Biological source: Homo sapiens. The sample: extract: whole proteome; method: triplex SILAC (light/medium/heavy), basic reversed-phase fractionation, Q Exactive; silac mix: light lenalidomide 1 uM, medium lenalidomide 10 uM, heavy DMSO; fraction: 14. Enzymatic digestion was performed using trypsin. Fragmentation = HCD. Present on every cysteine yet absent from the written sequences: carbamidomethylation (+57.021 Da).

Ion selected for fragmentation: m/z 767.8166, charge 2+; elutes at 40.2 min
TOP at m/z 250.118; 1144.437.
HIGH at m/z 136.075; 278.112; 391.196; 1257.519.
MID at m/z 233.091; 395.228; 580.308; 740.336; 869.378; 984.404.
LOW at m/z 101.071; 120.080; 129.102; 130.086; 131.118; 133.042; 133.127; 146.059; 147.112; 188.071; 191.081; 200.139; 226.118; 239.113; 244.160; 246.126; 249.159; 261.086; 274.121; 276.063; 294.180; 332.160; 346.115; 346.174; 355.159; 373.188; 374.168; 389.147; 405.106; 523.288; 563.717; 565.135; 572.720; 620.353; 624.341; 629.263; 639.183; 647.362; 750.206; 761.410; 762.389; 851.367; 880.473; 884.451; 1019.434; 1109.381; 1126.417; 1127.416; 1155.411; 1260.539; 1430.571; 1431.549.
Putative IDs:
- NYICDECGQTFK, 99%
Modified residues: only the fixed ones
Formula: C64H95N17O23S2
Calculated mass: 1533.6228 Da
Share of listed intensity explained: 84%
Cleavages seen: 10 of 11
Protein match: Zinc finger protein 276 (ZNF276, Q8N554)
Location: 495-506
Measured neutral mass: 1533.619 Da
Annotation: 101.071 -> Q immonium, 120.080 -> F immonium, 129.102 -> y1-H2O, 130.086 -> y1-NH3, 133.042 -> C(cam) immonium, 136.075 -> Y immonium, 147.112 -> y1, 246.126 -> internal IC-CO, 250.118 -> a2, 261.086 -> b2-NH3, 274.121 -> internal IC, 276.063 -> internal CD, 278.112 -> b2, 294.180 -> y2, 346.115 -> internal CGQ, 373.188 -> b3-H2O, 374.168 -> b3-NH3, 389.147 -> internal ICD, 391.196 -> b3, 395.228 -> y3, 405.106 -> internal CDE, 523.288 -> y4, 563.717 -> y9-H2O 2+, 565.135 -> internal CDEC, 572.720 -> y9 2+, 580.308 -> y5, 629.263 -> y10 2+, 740.336 -> y6, 851.367 -> y7-H2O, 869.378 -> y7, 984.404 -> y8, 1126.417 -> y9-H2O, 1127.416 -> y9-NH3, 1144.437 -> y9, 1257.519 -> y10